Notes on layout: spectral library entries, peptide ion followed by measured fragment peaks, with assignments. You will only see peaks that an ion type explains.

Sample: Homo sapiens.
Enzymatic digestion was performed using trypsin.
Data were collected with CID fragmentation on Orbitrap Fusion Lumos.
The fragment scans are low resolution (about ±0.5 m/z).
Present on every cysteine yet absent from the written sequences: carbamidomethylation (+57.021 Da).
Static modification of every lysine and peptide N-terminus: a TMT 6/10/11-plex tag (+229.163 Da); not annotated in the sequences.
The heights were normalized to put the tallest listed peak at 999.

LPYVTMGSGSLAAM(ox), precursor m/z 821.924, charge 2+
m/z=237.1 | int=90 | label=y2,
m/z=308.1 | int=210 | label=y3,
m/z=343.3 | int=200 | label=b1,
m/z=421.3 | int=112 | label=y4,
m/z=508.3 | int=53 | label=y5,
m/z=565.3 | int=121 | label=y6,
m/z=603.5 | int=213 | label=b3,
m/z=652.4 | int=64 | label=y7,
m/z=691.4 | int=48 | label=y8-18,
m/z=702.5 | int=572 | label=b4,
m/z=709.4 | int=334 | label=y8,
m/z=710.4 | int=67 | label=y8 13C,
m/z=813.1 | int=177 | label=prec-18^2+,
m/z=840.4 | int=129 | label=y9,
m/z=923.5 | int=73 | label=y10-18,
m/z=934.6 | int=616 | label=b6,
m/z=941.5 | int=374 | label=y10,
m/z=991.7 | int=141 | label=b7,
m/z=1040.6 | int=205 | label=y11,
m/z=1078.7 | int=244 | label=b8,
m/z=1135.7 | int=170 | label=b9,
m/z=1204.7 | int=80 | label=b10-18,
m/z=1222.7 | int=243 | label=b10,
m/z=1300.6 | int=299 | label=y13,
m/z=1317.8 | int=64 | label=b11-18,
m/z=1335.8 | int=863 | label=b11,
m/z=1388.8 | int=64 | label=b12-18,
m/z=1406.8 | int=999 | label=b12,
m/z=1407.8 | int=58 | label=b12 13C,
m/z=1477.8 | int=470 | label=b13
Match probability: 0.99

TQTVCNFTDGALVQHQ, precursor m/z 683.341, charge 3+
m/z=284.3 | int=127 | label=y2,
m/z=394.2 | int=81 | label=y3-18,
m/z=395.2 | int=122 | label=y3-17,
m/z=412.2 | int=209 | label=y3,
m/z=484.8 | int=57 | label=y9^2+,
m/z=511.3 | int=824 | label=y4,
m/z=540.8 | int=812 | label=b7^2+,
m/z=560.4 | int=71 | label=b3,
m/z=591.4 | int=405 | label=b8^2+,
m/z=624.4 | int=376 | label=y5,
m/z=625.5 | int=54 | label=y5 13C,
m/z=639.8 | int=123 | label=b9-18^2+,
m/z=659.5 | int=535 | label=b4,
m/z=660.4 | int=69 | label=b4 13C,
m/z=668.6 | int=235 | label=b10-18^2+,
m/z=695.4 | int=153 | label=y6,
m/z=712.9 | int=999 | label=b11^2+,
m/z=752.5 | int=274 | label=y7,
m/z=760.6 | int=117 | label=b12-18^2+,
m/z=769.5 | int=877 | label=b12^2+,
m/z=810.2 | int=83 | label=b13-18^2+,
m/z=819.1 | int=946 | label=b13^2+,
m/z=867.5 | int=297 | label=y8,
m/z=933.6 | int=201 | label=b6,
m/z=951.6 | int=443 | label=b15^2+,
m/z=968.5 | int=329 | label=y9,
m/z=1080.5 | int=150 | label=b7
Match probability: 0.99